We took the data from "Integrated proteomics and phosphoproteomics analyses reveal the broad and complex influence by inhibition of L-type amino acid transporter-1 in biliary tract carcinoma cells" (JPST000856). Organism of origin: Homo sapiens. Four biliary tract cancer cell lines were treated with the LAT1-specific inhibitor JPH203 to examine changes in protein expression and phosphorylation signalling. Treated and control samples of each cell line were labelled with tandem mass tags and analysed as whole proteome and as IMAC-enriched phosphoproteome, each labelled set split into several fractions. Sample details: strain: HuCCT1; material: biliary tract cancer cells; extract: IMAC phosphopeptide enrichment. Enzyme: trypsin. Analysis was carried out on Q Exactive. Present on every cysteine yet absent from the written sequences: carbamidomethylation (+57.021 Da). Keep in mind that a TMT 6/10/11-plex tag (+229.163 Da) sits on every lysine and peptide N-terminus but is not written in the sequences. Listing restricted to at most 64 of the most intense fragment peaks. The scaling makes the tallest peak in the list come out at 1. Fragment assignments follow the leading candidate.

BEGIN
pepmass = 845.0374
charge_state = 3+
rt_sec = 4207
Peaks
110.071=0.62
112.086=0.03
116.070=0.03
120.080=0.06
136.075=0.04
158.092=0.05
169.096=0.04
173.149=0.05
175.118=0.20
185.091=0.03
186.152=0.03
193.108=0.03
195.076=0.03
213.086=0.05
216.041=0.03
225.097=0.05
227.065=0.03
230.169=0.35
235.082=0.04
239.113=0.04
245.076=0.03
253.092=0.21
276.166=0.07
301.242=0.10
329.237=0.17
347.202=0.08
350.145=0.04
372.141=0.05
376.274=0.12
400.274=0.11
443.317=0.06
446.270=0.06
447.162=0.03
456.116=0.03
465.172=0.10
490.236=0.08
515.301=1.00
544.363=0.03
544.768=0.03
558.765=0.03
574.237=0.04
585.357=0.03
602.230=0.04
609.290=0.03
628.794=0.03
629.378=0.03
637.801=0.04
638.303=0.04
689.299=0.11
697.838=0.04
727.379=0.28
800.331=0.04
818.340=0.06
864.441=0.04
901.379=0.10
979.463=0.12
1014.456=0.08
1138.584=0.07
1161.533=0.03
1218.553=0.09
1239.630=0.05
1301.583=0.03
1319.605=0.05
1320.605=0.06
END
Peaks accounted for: 175.118 (y1 +R), 276.166 (y2 +T), 347.202 (y3 +A), 446.270 (y4 +V), 689.299 (y5 +Y(ph)), 818.340 (y6 +E), 329.237 (b1 +V), 400.274 (b2 +A), 515.301 (b3 +D), 727.379 (b5 +PD), 864.441 (b6 +H), 979.463 (b7 +D), 490.236 (b7++), 558.765 (b8++ +H), 609.290 (b9++ +T), 637.801 (b10++ +G), 158.092 (y1-NH3), 800.331 (y6-H2O), 901.379 (y7-H3PO4), 1014.456 (y8-H3PO4), 1161.533 (y9-H3PO4), 1218.553 (y10-H3PO4), 1319.605 (y11-H3PO4), 628.794 (b10-H2O++), 301.242 (a1), 185.091 (int DP-CO), 213.086 (int DP), 225.097 (int DH-CO), 239.113 (int HT), 253.092 (int DH), 350.145 (int PDH), 465.172 (int DPDH), 602.230 (int PDHDH), 110.071 (imm(H)), 112.086 (imm(R-NH3)), 120.080 (imm(F)), 136.075 (imm(Y)), 216.041 (imm(Y(ph))), 230.169 (cleaved tag), 638.303 (b10++ iso1), 1320.605 (y11-H3PO4 iso1)
Best hit: VADPDHDHTGFLT(ph)EY(ph)VATR
Reliability: 99%
Mods: phosphorylation on T13 and phosphorylation on Y15; Theoretical neutral mass: 2532.0926 Da; Matched intensity: 84%; Protein match: Mitogen-activated protein kinase 1 (MAPK1, P28482)